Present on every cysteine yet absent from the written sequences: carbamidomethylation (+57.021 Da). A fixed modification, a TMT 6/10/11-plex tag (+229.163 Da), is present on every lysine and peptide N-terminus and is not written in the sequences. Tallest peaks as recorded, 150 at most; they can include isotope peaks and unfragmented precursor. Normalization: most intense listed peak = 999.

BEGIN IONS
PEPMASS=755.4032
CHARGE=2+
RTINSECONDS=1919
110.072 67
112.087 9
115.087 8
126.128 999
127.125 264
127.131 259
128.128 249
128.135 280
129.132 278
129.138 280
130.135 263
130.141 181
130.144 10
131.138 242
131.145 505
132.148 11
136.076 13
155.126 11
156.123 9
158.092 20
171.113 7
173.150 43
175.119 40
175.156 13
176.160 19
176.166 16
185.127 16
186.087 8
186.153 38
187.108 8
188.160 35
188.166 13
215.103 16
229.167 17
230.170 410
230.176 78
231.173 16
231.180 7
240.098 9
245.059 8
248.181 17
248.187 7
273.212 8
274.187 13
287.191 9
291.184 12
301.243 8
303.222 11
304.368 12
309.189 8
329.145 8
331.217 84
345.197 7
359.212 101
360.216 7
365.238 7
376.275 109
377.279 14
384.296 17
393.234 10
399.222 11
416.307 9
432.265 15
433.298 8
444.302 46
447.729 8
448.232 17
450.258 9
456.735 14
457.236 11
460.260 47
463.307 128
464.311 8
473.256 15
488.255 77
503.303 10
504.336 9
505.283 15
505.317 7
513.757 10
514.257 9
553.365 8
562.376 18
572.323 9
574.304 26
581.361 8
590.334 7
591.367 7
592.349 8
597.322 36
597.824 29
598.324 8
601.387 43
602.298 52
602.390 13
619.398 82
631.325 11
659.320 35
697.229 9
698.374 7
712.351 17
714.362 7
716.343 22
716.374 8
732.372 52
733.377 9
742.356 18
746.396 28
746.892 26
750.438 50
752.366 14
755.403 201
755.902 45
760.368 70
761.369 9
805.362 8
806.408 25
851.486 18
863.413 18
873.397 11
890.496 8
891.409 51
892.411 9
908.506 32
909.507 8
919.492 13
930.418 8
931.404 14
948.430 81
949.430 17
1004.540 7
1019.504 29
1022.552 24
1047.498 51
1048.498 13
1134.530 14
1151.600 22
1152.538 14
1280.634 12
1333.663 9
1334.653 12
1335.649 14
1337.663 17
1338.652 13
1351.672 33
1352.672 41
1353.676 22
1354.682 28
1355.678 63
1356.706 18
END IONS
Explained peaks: 376.275 = y1 +K, 463.307 = y2 +S, 562.376 = y3 +V, 619.398 = y4 +G, 750.438 = y5 +M, 851.486 = y6 +T, 908.506 = y7 +G, 1022.552 = y8 +N, 1151.600 = y9 +E, 359.212 = b1 +E, 488.255 = b2 +E, 602.298 = b3 +N, 659.320 = b4 +G, 760.368 = b5 +T, 891.409 = b6 +M, 948.430 = b7 +G, 1047.498 = b8 +V, 1134.530 = b9 +S, 601.387 = y4-H2O, 890.496 = y7-H2O, 1004.540 = y8-H2O, 742.356 = b5-H2O, 873.397 = b6-H2O, 930.418 = b7-H2O, 931.404 = b7-NH3, 331.217 = a1, 460.260 = a2, 574.304 = a3, 631.325 = a4, 732.372 = a5, 863.413 = a6, 1019.504 = a8, 746.396 = prec-H2O^2, 755.403 = prec^2, 187.108 = internal VS, 230.170 = whole tag, 126.128 = reporter ion, 127.125 = reporter ion, 127.131 = reporter ion, 128.128 = reporter ion, 128.135 = reporter ion, 129.132 = reporter ion, 129.138 = reporter ion, 130.135 = reporter ion, 130.141 = reporter ion, 130.144 = reporter ion, 131.138 = reporter ion, 131.145 = reporter ion, 132.148 = reporter ion isotope, 231.173 = whole tag isotope, 360.216 = b1 isotope, 377.279 = y1 isotope, 464.311 = y2 isotope, 602.390 = y4-H2O isotope, 733.377 = a5 isotope, 746.892 = prec-H2O^2 isotope, 755.902 = prec^2 isotope, 761.369 = b5 isotope, 892.411 = b6 isotope, 909.507 = y7 isotope, 949.430 = b7 isotope, 1048.498 = b8 isotope
Possible sequences:
1. EENGTMGVSK | almost certain, 99%
Error: +0.5 ppm
Explained intensity: 81%
Backbone bonds with an ion: 9 of 9
Protein match: THO complex subunit 2 (THOC2, Q8NI27)
Residues: 1502-1511

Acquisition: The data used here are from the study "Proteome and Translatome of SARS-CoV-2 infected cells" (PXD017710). Organism: Homo sapiens. Digestion protease: trypsin. The peptide ions were fragmented by HCD; the mass spectrometer was Q Exactive HF.